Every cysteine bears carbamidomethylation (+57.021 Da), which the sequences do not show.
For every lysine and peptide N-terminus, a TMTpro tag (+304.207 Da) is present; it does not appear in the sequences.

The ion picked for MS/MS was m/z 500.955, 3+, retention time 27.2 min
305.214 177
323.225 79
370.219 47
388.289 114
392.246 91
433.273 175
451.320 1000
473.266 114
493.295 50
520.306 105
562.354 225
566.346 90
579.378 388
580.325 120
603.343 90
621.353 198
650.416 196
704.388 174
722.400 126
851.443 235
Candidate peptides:
- QSTTEAQK	99%
Chemical formula: C51[13C]14H111N13[15N]4O22 | Bonds covered: 7 of 7 | Taxon: Homo sapiens | Stretches of unproven order: none
Peak labels: 305.214 -> cleaved tag, 433.273 -> b1, 451.320 -> y1, 520.306 -> b2, 562.354 -> y2-NH3, 579.378 -> y2, 603.343 -> b3-H2O, 621.353 -> b3, 650.416 -> y3, 704.388 -> b4-H2O, 722.400 -> b4, 851.443 -> b5

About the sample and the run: The sample under study is from Homo sapiens. Sample details: run type: fraction series; extract: whole proteome (no phospho-enrichment); tmt channels: vehicle (DMSO) or ALK inhibitor (AL1), monoculture or coculture with fibroblasts, 4 replicates each; fraction: 11. The enzyme used for digestion was trypsin. Instrument: Q Exactive.